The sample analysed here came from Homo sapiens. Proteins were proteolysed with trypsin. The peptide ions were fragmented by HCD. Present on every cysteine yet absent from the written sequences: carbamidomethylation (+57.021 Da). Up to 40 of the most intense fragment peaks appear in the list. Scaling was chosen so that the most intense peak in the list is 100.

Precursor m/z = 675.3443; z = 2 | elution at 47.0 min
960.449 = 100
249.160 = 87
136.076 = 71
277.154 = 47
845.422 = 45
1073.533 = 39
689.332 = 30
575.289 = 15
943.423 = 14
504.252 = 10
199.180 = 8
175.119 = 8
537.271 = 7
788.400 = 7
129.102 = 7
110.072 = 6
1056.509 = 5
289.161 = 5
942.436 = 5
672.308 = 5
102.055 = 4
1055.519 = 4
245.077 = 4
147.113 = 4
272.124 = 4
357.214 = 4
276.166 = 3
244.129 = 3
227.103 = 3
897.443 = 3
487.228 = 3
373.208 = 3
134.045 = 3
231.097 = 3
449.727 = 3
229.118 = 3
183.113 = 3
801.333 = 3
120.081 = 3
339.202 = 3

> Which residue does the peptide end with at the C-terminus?
R, that is, arginine.

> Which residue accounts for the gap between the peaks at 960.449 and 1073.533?
gap=113.084; residue=leucine or isoleucine (L/I); residue mass=113.084

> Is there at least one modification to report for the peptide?
The answer is yes: deamidation on N4.

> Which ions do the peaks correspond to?
960.449 y(9) | 249.160 a(2) | 136.076 immonium Y | 277.154 b(2) | 845.422 y(8) | 1073.533 y(10) | 689.332 y(6) | 575.289 y(5) | 943.423 y(9)-NH3 | 504.252 y(4) | 175.119 y(1) | 537.271 y(10)++ | 788.400 y(7) | 1056.509 b(10)-H2O | 942.436 y(9)-H2O | 672.308 y(6)-NH3 | 1055.519 y(10)-H2O | 272.124 int N(+0.98)GV | 276.166 y(2) | 487.228 y(4)-NH3 | 229.118 int IN(+0.98)

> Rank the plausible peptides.
  YLIN(+0.98)GVNANNTR (confident)

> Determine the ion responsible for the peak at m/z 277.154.
m/z 277.154 is identified as b(2), representing the first 2 residues (YL), charge 1+.

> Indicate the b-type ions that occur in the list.
b2.